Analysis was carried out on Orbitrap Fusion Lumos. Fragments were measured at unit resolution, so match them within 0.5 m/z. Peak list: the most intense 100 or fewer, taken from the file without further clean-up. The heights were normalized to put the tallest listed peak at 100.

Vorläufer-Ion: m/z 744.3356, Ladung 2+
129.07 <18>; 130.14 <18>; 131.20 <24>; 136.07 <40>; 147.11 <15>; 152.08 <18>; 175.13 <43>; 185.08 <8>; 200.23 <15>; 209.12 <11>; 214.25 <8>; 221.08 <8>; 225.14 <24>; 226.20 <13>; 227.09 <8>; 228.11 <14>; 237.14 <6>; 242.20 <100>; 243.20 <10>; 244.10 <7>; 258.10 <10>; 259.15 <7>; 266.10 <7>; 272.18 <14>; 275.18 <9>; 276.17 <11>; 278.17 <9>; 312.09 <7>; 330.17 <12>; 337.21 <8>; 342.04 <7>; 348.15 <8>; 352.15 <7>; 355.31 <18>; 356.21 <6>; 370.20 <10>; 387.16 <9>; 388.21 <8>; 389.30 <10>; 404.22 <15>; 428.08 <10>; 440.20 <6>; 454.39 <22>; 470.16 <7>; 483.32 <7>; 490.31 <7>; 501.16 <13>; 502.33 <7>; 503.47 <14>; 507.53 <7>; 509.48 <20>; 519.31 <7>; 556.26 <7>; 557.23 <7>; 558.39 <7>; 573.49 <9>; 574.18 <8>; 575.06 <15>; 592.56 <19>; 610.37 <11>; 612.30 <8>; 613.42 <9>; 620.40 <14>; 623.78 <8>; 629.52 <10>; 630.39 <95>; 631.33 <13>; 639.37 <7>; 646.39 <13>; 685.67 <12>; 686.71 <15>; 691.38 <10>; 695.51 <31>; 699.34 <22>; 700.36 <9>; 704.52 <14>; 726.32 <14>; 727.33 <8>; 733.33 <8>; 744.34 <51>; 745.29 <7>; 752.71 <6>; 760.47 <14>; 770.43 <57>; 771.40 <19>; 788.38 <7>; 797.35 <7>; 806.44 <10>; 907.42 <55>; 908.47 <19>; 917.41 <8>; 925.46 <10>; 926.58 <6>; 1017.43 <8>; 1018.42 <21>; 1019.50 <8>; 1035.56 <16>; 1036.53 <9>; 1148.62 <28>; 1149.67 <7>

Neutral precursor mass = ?
Using (m/z − 1.00728) × 2, the mass is 1486.657 Da.

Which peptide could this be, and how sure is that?
IQIQHAS(+79.97)PENDR
Confidence: 99%
Other possibilities: none close

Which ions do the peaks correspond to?
175.13,y1
214.25,a2
225.14,b2-NH3
242.20,b2
272.18,y2-H2O
337.21,b3-H2O
355.31,b3
356.21,b3 isotope
387.16,y3-NH3
404.22,y3
454.39,y8-H3PO4++
483.32,b4
503.47,y8++
612.30,y5-H2O
620.40,b5
623.78,y10++
630.39,y5
631.33,y5 isotope
691.38,b6
695.51,precursor-H3PO4++
699.34,y6-H3PO4
700.36,y6-H3PO4 isotope
760.47,b7-H3PO4
770.43,y7-H3PO4
771.40,y7-H3PO4 isotope
797.35,y6
907.42,y8-H3PO4
908.47,y8-H3PO4 isotope
1035.56,y9-H3PO4
1036.53,y9-H3PO4 isotope
1148.62,y10-H3PO4
1149.67,y10-H3PO4 isotope

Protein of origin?
Regulating synaptic membrane exocytosis protein 1 (Rims1, Q99NE5), residues 921 to 932.